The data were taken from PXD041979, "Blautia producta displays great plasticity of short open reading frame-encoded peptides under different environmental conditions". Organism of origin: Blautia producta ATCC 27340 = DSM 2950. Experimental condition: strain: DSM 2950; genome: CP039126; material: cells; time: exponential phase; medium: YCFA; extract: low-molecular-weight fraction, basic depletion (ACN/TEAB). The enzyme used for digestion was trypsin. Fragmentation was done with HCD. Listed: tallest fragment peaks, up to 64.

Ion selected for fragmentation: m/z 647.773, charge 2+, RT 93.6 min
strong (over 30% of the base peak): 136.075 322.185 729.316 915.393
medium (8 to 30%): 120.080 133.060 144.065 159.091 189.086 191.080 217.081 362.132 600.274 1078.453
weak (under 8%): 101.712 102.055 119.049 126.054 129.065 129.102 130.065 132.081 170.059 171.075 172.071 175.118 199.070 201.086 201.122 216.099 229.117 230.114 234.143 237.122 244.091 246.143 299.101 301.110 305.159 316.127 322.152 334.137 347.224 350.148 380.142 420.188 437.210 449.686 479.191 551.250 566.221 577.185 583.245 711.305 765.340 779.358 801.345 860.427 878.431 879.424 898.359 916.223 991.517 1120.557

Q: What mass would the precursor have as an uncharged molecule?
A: (m/z − 1.00728) × 2 = 1293.531 Da.

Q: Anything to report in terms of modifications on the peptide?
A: No modifications to list.

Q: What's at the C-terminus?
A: Arginine (R).

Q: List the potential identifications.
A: DTYWEYDFR
Probability correct: 99%

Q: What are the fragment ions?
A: {"imm. E": 102.055, "imm. F": 120.080, "imm. Y": 136.075, "imm. W": 159.091, "y1": 175.118, "a2": 189.086, "b2-H2O": 199.070, "b2": 217.081, "y2-NH3": 305.159, "internal-WE": 316.127, "internal-YW-CO": 322.152, "y2": 322.185, "internal-YW": 350.148, "b3-H2O": 362.132, "b3": 380.142, "y3-NH3": 420.188, "y3": 437.210, "y6-NH3 2+": 449.686, "internal-YWE": 479.191, "b4": 566.221, "y4-NH3": 583.245, "y4": 600.274, "y5-H2O": 711.305, "y5": 729.316, "y6-NH3": 898.359, "y6": 915.393, "y7": 1078.453}

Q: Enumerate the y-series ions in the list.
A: y1, y2, y3, y4, y5, y6 and y7.